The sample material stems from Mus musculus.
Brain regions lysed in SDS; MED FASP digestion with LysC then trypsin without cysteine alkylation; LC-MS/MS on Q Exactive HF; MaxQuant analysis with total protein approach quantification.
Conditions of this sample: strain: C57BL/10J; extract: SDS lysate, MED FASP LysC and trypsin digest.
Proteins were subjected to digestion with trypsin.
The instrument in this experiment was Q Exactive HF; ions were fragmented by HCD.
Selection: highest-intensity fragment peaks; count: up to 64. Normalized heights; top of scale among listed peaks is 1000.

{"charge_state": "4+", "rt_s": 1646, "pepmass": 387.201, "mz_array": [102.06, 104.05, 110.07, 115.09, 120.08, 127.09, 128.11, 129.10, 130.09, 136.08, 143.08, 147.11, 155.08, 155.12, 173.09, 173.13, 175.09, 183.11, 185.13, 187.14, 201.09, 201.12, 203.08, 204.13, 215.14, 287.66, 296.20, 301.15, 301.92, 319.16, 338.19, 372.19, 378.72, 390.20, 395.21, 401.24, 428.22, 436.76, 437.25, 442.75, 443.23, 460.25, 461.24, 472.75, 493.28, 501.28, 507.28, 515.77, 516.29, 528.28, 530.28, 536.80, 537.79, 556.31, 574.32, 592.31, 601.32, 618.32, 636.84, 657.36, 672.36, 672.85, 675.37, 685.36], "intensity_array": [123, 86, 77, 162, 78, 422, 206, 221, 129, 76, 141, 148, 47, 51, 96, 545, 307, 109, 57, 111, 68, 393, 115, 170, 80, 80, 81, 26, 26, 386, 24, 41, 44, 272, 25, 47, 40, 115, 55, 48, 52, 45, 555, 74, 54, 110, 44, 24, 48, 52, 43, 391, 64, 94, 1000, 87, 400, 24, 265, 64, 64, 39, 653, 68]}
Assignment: AMAAEAEAAREARAK
Conf.: 99%
PTMs: none; Elemental formula: C62H108N22O22S; Matched intensity: 37%; Bonds covered: 8 of 14; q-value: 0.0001; Protein's organism: Mus musculus; Order taken from the database: A1-M2, A9-A14
Ion assignments:
ion	m/z
y1+	147.11
y7++	401.24
y8++	436.76
y9++	501.28
y10++	536.80
y11++	601.32
y12++	636.84
y13++	672.36
b2+	203.08
y1-H2O+	129.10
y1-NH3+	130.09
y2-NH3+	201.12
y10-NH3++	528.28
y11-H2O++	592.31
a2+	175.09
internal AA-CO	115.09
internal AA	143.08
internal AE-CO	173.09
internal AE	201.09
immonium E	102.06
immonium M	104.05